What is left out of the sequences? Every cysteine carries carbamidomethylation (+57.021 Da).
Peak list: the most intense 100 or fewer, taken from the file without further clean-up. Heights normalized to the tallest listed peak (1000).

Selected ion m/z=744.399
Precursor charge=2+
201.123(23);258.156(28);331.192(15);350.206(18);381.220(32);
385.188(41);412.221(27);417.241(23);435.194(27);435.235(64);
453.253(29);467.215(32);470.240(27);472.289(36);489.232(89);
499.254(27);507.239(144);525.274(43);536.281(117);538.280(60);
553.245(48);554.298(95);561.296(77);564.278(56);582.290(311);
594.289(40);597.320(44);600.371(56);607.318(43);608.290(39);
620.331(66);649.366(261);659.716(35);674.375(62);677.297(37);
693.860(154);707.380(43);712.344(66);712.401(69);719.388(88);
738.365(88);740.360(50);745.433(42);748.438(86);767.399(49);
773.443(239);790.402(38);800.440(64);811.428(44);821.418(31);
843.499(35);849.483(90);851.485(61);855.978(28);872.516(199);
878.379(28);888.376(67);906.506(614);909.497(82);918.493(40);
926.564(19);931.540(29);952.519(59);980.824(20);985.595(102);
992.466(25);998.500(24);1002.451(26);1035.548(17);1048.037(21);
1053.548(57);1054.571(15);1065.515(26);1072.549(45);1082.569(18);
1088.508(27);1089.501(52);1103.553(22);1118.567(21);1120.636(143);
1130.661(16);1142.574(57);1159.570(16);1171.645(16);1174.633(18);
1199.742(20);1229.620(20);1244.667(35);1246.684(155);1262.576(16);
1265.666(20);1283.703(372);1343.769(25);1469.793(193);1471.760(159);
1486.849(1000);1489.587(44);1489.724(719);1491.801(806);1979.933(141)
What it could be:
1. GFYK[+86.0368]GTVLTLM[+15.9949]R (90%)
PTMs: hydroxyisobutyrylation on K4 and oxidation on M11
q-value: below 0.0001
Precursor neutral mass: 1486.783 Da
Order not fixed by the main ion series: G1-F2, L10-R12
Marked peaks: 258.156 y2-64, 435.235 y3, 472.289 y4-64, 536.281 y4, 554.298 a4, 564.278 b4-18, 582.290 b4, 649.366 y5, 707.380 y11-17(2+), 712.401 prec-64(2+), 740.360 b6, 748.438 y6, 821.418 b7-18, 849.483 y7, 906.506 y8, 952.519 b8, 1035.548 b9-18, 1053.548 b9, 1120.636 y9, 1265.666 y10-18, 1283.703 y10

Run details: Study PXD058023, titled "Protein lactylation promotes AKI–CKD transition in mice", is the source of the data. Taxon: Mus musculus. Sample conditions: material: kidney. The sample was digested using trypsin. Which instrument? timsTOF Pro. The software merged each recognised isotope cluster into one peak at charge 1.